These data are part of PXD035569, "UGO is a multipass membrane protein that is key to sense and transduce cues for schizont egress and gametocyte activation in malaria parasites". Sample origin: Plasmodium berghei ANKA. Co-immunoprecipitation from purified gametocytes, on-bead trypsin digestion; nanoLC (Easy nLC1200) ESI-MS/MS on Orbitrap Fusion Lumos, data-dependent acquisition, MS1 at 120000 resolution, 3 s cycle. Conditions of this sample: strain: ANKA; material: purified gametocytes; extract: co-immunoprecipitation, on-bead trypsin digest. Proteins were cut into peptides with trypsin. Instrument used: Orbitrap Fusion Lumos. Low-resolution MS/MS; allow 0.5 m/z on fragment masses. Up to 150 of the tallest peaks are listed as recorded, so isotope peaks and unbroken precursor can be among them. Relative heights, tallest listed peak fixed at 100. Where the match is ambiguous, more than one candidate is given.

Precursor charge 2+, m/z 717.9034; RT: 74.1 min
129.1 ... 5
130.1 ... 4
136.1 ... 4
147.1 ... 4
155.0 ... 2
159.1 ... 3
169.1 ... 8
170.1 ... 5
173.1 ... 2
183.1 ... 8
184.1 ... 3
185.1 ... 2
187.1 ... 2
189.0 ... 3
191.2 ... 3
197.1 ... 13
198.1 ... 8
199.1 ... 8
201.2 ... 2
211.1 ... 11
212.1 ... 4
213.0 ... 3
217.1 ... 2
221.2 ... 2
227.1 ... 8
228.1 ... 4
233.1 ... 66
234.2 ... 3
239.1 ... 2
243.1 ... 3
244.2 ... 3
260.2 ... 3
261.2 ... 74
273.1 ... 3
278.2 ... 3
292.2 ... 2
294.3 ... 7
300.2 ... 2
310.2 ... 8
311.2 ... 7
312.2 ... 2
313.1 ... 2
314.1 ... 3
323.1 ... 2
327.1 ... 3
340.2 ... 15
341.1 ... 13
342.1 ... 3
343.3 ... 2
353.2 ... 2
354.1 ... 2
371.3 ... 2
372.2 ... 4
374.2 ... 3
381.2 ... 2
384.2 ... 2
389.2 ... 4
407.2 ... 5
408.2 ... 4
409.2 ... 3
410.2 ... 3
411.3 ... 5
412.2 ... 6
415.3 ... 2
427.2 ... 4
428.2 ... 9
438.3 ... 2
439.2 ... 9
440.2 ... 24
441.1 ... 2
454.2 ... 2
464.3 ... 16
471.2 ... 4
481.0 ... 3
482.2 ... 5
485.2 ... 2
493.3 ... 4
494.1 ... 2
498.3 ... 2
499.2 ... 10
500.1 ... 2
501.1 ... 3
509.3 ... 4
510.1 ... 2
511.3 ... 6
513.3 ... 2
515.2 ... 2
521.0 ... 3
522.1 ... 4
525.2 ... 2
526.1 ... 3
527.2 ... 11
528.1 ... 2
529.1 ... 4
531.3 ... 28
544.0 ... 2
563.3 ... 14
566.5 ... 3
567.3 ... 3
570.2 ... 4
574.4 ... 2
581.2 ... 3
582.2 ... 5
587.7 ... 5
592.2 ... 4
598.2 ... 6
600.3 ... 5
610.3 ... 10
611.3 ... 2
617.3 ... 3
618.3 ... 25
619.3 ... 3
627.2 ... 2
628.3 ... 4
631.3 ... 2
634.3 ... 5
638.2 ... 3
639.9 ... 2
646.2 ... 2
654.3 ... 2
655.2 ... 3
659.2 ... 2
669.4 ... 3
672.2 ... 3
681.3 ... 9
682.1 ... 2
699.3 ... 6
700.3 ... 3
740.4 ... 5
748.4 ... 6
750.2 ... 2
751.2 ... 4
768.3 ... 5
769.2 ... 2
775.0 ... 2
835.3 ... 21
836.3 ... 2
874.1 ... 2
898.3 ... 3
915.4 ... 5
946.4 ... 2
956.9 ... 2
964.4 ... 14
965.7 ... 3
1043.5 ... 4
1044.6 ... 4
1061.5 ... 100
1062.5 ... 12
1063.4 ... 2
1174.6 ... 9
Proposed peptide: IFIPESNAVGLFK (0.99)
PTMs: none
Chemical formula: C69H107N15O18
Precursor mass error: +0.3 ppm
Matched intensity: 44%
Bonds covered: 10 of 12
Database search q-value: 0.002
Protein match: Uncharacterized protein (PBANKA_1201400, A0A509APT5)
Residues: 782-794
Interpreted peaks: 1061.5 [y10] | 261.2 [b2] | 233.1 [a2] | 531.3 [y10++] | 835.3 [y8] | 464.3 [y4] | 964.4 [y9] | 563.3 [y5] | 1062.5 [y10 isotope] | 1174.6 [y11] | 748.4 [y7] | 634.3 [y6] | 600.3 [b5] | 407.2 [y3] | 582.2 [b5-H2O] | 147.1 [y1] | 389.2 [y3-H2O] | 1043.5 [y10-H2O] | 471.2 [b4] | 374.2 [b3] | 617.3 [y6-NH3] | 243.1 [b2-H2O] | 669.4 [b6-H2O] | 836.3 [y8 isotope] | 946.4 [y9-H2O]